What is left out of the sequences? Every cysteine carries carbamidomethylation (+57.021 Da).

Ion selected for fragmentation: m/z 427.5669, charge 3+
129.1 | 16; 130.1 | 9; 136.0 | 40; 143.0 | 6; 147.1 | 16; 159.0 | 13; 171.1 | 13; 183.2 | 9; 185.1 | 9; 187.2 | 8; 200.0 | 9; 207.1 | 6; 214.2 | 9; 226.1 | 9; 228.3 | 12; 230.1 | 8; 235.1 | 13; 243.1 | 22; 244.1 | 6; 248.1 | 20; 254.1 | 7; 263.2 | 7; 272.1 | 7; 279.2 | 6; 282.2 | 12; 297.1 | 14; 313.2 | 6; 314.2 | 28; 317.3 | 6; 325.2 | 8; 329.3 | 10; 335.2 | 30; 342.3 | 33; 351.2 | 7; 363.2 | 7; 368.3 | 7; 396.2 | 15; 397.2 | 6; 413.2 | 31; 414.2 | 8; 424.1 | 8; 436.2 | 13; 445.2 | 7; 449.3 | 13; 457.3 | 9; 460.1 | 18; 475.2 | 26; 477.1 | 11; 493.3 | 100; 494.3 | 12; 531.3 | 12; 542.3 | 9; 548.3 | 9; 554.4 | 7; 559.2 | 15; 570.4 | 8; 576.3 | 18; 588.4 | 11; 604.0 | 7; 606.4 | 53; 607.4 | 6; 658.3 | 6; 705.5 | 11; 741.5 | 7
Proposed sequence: VNQAYVIGTSTK
Conf.: 99%
Theoretical neutral mass: 1279.6772 Da | Mass error: +1.3 ppm | Bonds covered: 10 of 11 | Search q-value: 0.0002 | Order not fixed by the main ion series: V1-N2
Interpreted peaks:
129.1 | 16 y1-H2O; 130.1 | 9 n/a; 136.0 | 40 imm Y; 143.0 | 6 n/a; 147.1 | 16 y1; 159.0 | 13 n/a; 171.1 | 13 n/a; 183.2 | 9 n/a; 185.1 | 9 n/a; 187.2 | 8 n/a; 200.0 | 9 n/a; 207.1 | 6 n/a; 214.2 | 9 b2; 226.1 | 9 n/a; 228.3 | 12 n/a; 230.1 | 8 n/a; 235.1 | 13 n/a; 243.1 | 22 n/a; 244.1 | 6 n/a; 248.1 | 20 y2; 254.1 | 7 n/a; 263.2 | 7 n/a; 272.1 | 7 n/a; 279.2 | 6 n/a; 282.2 | 12 n/a; 297.1 | 14 n/a; 313.2 | 6 n/a; 314.2 | 28 a3; 317.3 | 6 y3-H2O; 325.2 | 8 b3-NH3; 329.3 | 10 b6-H2O++; 335.2 | 30 y3; 342.3 | 33 b3; 351.2 | 7 n/a; 363.2 | 7 n/a; 368.3 | 7 n/a; 396.2 | 15 b4-NH3; 397.2 | 6 n/a; 413.2 | 31 b4; 414.2 | 8 b4 13C; 424.1 | 8 n/a; 436.2 | 13 y4; 445.2 | 7 n/a; 449.3 | 13 n/a; 457.3 | 9 n/a; 460.1 | 18 n/a; 475.2 | 26 y5-H2O; 477.1 | 11 n/a; 493.3 | 100 y5; 494.3 | 12 y5 13C; 531.3 | 12 n/a; 542.3 | 9 n/a; 548.3 | 9 a5; 554.4 | 7 n/a; 559.2 | 15 n/a; 570.4 | 8 n/a; 576.3 | 18 b5; 588.4 | 11 y6-H2O; 604.0 | 7 n/a; 606.4 | 53 y6; 607.4 | 6 y6 13C; 658.3 | 6 b6-NH3; 705.5 | 11 y7; 741.5 | 7 n/a

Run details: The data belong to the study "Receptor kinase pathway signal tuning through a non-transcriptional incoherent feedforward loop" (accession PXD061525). The sample material stems from Arabidopsis thaliana. Anti-GFP immunoprecipitation of MAKR5-GFP, SDS-PAGE, in-gel trypsin digestion (5 lane slices for shotgun, or MAKR5 band for phospho analysis); nano-LC C18 on an Orbitrap Fusion, DDA top speed, HCD, ion-trap MS2. Conditions of this sample: treatment: CLE45 peptide; material: roots; dose: 20 nM; time: 3 h treatment; extract: anti-GFP immunoprecipitate, gel lane 15-250 kDa. Digestion enzyme: trypsin. Instrument: Orbitrap Fusion. Fragments were measured at unit resolution, so match them within 0.5 m/z.